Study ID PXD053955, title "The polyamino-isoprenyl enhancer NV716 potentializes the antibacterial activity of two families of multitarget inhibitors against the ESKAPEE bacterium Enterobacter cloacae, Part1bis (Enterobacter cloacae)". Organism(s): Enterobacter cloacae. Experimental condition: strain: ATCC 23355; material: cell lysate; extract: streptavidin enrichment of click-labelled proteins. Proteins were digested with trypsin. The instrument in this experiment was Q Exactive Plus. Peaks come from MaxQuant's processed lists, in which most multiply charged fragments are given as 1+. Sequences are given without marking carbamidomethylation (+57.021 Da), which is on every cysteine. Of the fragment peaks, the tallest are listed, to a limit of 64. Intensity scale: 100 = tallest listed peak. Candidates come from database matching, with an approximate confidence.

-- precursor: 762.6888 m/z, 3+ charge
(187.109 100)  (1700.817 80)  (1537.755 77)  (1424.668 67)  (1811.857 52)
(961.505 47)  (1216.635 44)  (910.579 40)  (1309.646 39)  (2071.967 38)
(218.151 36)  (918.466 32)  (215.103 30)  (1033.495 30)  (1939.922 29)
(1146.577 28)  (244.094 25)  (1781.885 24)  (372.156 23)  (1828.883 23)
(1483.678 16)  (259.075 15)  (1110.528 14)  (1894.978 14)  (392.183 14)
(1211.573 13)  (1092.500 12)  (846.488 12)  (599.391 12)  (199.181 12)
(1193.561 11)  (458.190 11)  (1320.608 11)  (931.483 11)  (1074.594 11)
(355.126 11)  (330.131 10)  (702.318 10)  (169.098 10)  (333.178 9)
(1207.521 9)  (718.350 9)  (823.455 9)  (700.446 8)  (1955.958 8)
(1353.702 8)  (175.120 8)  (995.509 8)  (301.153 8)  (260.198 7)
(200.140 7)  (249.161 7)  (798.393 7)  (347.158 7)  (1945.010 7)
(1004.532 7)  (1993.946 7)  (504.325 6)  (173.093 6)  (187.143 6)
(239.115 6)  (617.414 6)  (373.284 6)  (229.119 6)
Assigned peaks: y2 218.15; y3 333.18; y6 718.35; y8 918.47; y9 1033.50; y10 1146.58; y11 1309.65; y12 1424.67; y13 1537.76; y14 1700.82; y15 1828.88; y17 2071.97; b2 215.10; b3 330.13; b4 458.19; y2-H2O 200.14; y15-NH3 1811.86; y16-NH3 1939.92; a2 187.11; int LD 229.12; int DQ 244.09; int YLD 392.18
Rank 1: DVDQQYLDYLDSLRNDDAK
Confidence: 0.99
PTMs: none
Calculated mass: 2285.0448 Da
Error: -0.1 ppm
Backbone bonds with an ion: 13 of 18
Protein match: Amidophosphoribosyltransferase (purF, A0A6S5K0E5)
Location: 470-488
Organism: Enterobacter cloacae